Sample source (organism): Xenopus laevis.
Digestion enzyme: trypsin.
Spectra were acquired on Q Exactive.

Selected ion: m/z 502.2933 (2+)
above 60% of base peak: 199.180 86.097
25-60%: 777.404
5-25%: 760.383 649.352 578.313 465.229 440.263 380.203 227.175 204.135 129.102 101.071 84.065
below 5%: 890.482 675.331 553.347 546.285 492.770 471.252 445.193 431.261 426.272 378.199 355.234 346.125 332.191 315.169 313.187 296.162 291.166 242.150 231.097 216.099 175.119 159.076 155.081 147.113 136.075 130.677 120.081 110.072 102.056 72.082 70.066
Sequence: IIQAISSSGK
Match confidence: almost certain, 99%
Mass error: +1.1 ppm | Matched intensity: 84% | Bond coverage: 9 of 9 | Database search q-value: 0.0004 | Taxon: Xenopus laevis | Residues the ladder does not order: none
Fragment assignments: imm(L/I) 86.10, imm(Q) 101.07, y_1-H2O 129.10, y_1 147.11, a_2 199.18, y_2 204.14, b_2 227.18, int IQ 242.15, y_3 291.17, int IQA 313.19, b_3 355.23, y_4 378.20, y_8-H2O²⁺ 380.20, b_4 426.27, y_5 465.23, y_6 578.31, y_7 649.35, y_8-NH3 760.38, y_8 777.40, y_9 890.48